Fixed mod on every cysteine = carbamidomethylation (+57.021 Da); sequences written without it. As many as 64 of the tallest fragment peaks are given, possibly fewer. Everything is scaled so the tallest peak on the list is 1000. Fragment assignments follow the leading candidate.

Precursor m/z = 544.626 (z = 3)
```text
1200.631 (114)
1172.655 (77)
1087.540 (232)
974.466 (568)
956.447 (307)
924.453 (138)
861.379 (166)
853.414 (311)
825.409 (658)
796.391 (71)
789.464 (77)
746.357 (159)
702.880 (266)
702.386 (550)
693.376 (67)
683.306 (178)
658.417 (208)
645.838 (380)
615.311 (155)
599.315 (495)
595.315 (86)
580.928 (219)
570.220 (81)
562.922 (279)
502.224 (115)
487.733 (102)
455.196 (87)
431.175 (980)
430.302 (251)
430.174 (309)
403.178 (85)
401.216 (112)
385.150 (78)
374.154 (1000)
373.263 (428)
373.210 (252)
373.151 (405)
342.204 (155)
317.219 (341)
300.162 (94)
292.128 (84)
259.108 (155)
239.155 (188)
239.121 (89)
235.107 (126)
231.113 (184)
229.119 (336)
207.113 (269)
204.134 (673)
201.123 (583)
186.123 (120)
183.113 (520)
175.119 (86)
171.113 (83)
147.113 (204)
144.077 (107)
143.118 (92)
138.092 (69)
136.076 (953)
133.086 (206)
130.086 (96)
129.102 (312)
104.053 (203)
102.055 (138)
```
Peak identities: 147.113 = y1 +K | 204.134 = y2 +G | 317.219 = y3 +L | 430.302 = y4 +L | 658.417 = y6 +ID | 789.464 = y7 +M | 595.315 = y10^2 +RED | 645.838 = y11^2 +T | 702.386 = y12^2 +L | 229.119 = b2 +EV | 342.204 = b3 +L | 974.466 = b8 | 487.733 = b8^2 | 1087.540 = b9 +I | 129.102 = y1-18 | 130.086 = y1-17 | 186.123 = y2-18 | 693.376 = y12-18^2 | 825.409 = b7-18 | 956.447 = b8-18 | 102.055 = a1 | 201.123 = a2 | 502.224 = internal-TRED | 104.053 = imm(M)
Likeliest peptide: EVLTREDMIDLLGK [almost certain, 99%]
Calculated mass: 1630.8600 Da
Backbone bonds with an ion: 10 of 13
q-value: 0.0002
From protein: Mitochondrial inner membrane m-AAA protease component YTA12 (YTA12, P40341)
Taxon: Saccharomyces cerevisiae

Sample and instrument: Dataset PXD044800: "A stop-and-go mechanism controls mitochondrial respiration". Sample: Saccharomyces cerevisiae. Mitochondria solubilised in digitonin for blue-native PAGE slices, or in Laemmli buffer for SDS-PAGE sections; in-gel tryptic digestion; nano-LC C18 reversed phase; Orbitrap Exploris 480, positive mode, data-dependent HCD MS/MS, label-free. Experimental condition: material: mitochondria. Protease: trypsin. Acquisition instrument: Orbitrap Exploris 480.